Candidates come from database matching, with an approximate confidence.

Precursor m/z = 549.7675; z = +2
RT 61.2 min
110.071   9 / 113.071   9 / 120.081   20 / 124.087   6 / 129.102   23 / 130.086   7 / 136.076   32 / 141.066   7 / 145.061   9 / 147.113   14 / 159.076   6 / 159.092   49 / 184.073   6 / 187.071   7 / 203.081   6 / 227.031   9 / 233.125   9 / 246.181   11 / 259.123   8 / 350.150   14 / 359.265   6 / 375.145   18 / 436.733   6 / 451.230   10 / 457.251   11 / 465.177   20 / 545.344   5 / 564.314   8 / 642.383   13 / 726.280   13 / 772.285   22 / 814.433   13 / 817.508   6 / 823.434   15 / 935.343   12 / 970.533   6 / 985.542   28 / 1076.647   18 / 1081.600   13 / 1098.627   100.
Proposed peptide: SGMDYWIVK, probability 99%
Modified residues: none
Elemental formula: C51H75N11O14S
Calculated monoisotopic mass: 1097.5216 Da
Mass error: -1.0 ppm
Share of listed intensity explained: 32%
Bond coverage: 6 of 8
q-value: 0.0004
Stretches of unproven order: S1-G2, D4-Y5
Peak labels: 159.092 [W immonium], 136.076 [Y immonium], 129.102 [y1-H2O], 465.177 [int DYW], 823.434 [y6], 147.113 [y1], 246.181 [y2], 145.061 [b2], 130.086 [y1-NH3], 359.265 [y3], 545.344 [y4]

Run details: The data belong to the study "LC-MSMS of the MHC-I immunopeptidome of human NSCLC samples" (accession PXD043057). The sample was taken from Homo sapiens. Sample conditions: material: lung tumor tissue; clinical group: non-small cell lung carcinoma; extract: MHC class I immunoprecipitation (W6/32), eluted peptides. These peptides were analyzed without prior protease digestion. Mass spectrometer used: orbitrap.